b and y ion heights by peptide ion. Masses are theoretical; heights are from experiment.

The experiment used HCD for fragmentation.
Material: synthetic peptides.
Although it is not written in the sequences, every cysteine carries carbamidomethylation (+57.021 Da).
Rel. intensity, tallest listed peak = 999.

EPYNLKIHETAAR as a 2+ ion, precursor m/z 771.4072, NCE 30
[175.1190]=223 "y1"
[317.1932]=70 "y3"
[418.2408]=315 "y4"
[504.2089]=97 "b4"
[547.2834]=255 "y5"
[576.8278]=247 "y10++"
[617.2930]=90 "b5"
[658.3595]=225 "y11++"
[684.3423]=999 "y6"
[684.3513]=999 "b12++"
[706.8859]=518 "y12++"
[745.3879]=95 "b6"
[797.4265]=952 "y7"
[925.5214]=761 "y8"
[1038.6055]=235 "y9"
[1152.6484]=186 "y10"
[1315.7117]=77 "y11"

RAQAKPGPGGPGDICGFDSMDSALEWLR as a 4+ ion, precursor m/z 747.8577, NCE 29
[175.1190]=318 "y1"
[228.1455]=20 "b2"
[278.1717]=20 "b5++"
[288.2030]=251 "y2"
[356.2041]=62 "b3"
[358.7081]=46 "y5++"
[397.2073]=26 "b13+++"
[427.2412]=116 "b4"
[432.2459]=23 "b9++"
[434.9019]=36 "b14+++"
[437.7427]=14 "y7++"
[460.7567]=49 "b10++"
[474.2823]=533 "y3"
[488.2455]=34 "b15+++"
[507.2527]=54 "b16+++"
[537.7938]=50 "b12++"
[555.3362]=147 "b5"
[556.2755]=36 "b17+++"
[594.6178]=39 "b18+++"
[595.3073]=992 "b13++"
[603.3250]=668 "y4"
[623.6285]=240 "b19+++"
[651.8493]=867 "b14++"
[716.4090]=679 "y5"
[731.8646]=772 "b15++"
[734.6616]=57 "b22+++"
[735.3401]=51 "y12++"
[760.3754]=999 "b16++"
[787.4461]=353 "y6"
[833.9095]=371 "b17++"
[874.4781]=459 "y7"
[891.4230]=437 "b18++"
[934.9390]=391 "b19++"
[989.5051]=743 "y8"
[1000.4593]=67 "b20++"
[1057.9728]=77 "b21++"
[1120.5455]=179 "y9"
[1137.0073]=108 "b23++"
[1189.6073]=36 "b13"
[1207.5776]=185 "y10"
[1258.0707]=51 "b25++"
[1322.6045]=151 "y11"

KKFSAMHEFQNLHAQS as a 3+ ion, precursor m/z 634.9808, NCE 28
[106.0499]=108 "y1"
[129.1022]=999 "b2++"
[234.1084]=86 "y2"
[257.1972]=84 "b2"
[415.7207]=169 "b7++"
[442.2045]=60 "y4"
[480.2420]=169 "b8++"
[617.8055]=107 "b10++"
[674.8270]=61 "b11++"
[693.3752]=57 "b6"
[731.3690]=118 "b12++"
[799.8984]=193 "b13++"
[823.8726]=236 "y14++"
[830.4341]=295 "b7"
[835.4170]=182 "b14++"
[887.9201]=507 "y15++"
[944.4584]=150 "y8"
[1073.5011]=69 "y9"

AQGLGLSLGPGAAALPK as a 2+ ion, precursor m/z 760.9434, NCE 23
[147.1128]=168 "y1"
[200.1030]=143 "b2"
[244.1656]=679 "y2"
[257.1244]=202 "b3"
[357.2496]=98 "y3"
[370.2085]=184 "b4"
[427.2299]=106 "b5"
[428.2867]=58 "y4"
[491.2900]=574 "y11++"
[499.3239]=85 "y5"
[540.3140]=205 "b6"
[627.3461]=108 "b7"
[661.3956]=293 "y15++"
[724.4352]=354 "y8"
[740.4301]=281 "b8"
[781.4567]=999 "y9"
[797.4516]=138 "b9"
[894.5407]=340 "y10"
[981.5728]=934 "y11"
[1151.6783]=333 "y13"
[1277.7212]=221 "b15"
[1321.7838]=134 "y15"